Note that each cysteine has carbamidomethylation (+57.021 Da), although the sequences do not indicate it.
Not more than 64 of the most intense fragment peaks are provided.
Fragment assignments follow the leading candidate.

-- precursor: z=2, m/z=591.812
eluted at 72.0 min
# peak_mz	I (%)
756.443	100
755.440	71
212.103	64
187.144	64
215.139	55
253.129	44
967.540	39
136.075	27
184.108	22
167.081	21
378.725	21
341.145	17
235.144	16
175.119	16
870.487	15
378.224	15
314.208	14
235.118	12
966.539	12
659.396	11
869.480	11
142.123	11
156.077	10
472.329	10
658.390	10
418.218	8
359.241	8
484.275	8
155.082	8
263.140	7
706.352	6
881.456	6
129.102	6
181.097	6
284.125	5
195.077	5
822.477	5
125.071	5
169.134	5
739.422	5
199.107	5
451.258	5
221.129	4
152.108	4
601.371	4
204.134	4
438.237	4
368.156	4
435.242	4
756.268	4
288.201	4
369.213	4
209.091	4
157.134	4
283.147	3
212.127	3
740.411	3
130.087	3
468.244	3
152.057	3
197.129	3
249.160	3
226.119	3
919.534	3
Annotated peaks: a_2 (187.144); b_2 (215.139); y_2 (253.129); immonium Y (136.075); PQD internal (341.145); b_3 (314.208); y_2-H2O (235.118); y_1 (156.077); y_6 (706.352); y_3 (368.156); b_2-H2O (197.129)
Assignment: TLVYLPQDPH, 99%
Modified residues: none | Formula: C55H83N13O16 | Monoisotopic mass: 1181.6081 Da | Cleavages seen: 6 of 9 | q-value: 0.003 | Organism: Cupriavidus metallidurans | Precursor neutral mass: 1181.609 Da | Stretches of unproven order: T1-L2, L5-Q7

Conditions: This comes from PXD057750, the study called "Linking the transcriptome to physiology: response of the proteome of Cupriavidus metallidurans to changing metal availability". The material is from Cupriavidus metallidurans CH34. Conditions of this sample: medium: Tris-buffered mineral salt medium with sodium gluconate. The proteins had been digested by trypsin. Fragmentation was carried out by HCD, with Orbitrap Exploris 480 as the instrument.